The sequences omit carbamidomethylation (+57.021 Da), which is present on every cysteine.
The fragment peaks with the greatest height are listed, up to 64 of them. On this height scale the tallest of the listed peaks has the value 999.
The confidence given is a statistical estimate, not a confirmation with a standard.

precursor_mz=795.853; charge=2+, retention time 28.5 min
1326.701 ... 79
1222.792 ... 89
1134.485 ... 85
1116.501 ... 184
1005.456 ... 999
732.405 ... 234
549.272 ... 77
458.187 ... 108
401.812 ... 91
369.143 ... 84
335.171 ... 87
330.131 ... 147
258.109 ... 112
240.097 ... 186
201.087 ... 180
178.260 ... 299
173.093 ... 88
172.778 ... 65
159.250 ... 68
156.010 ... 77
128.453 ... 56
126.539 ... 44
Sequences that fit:
1) AEEQQPTEEDVGMK | 0.90
Backbone bonds with an ion: 6 of 13
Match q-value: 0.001
Protein match: Protein FAM170A (Fam170a, Q66LM6)
Measured neutral mass: 1589.691 Da
Order not fixed by the main ion series: A1-E2, P6-E9, D10-V11, G12-K14
Peak annotations:
1326.701 ... 79 unassigned
1222.792 ... 89 unassigned
1134.485 ... 85 unassigned
1116.501 ... 184 y10-NH3+
1005.456 ... 999 y9+
732.405 ... 234 unassigned
549.272 ... 77 y5+
458.187 ... 108 b4+
401.812 ... 91 unassigned
369.143 ... 84 unassigned
335.171 ... 87 y3+
330.131 ... 147 b3+
258.109 ... 112 int EQ
240.097 ... 186 int EQ-H2O
201.087 ... 180 b2+
178.260 ... 299 unassigned
173.093 ... 88 a2+
172.778 ... 65 unassigned
159.250 ... 68 unassigned
156.010 ... 77 unassigned
128.453 ... 56 unassigned
126.539 ... 44 unassigned

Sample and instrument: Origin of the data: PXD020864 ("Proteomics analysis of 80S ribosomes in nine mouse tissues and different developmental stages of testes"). Material from Mus musculus was analysed. Conditions of this sample: material: testis; time: 4 weeks postnatal; extract: 80S ribosome (monosome) proteins. The enzyme used for digestion was trypsin. Spectra were recorded on Orbitrap Fusion Lumos using HCD fragmentation.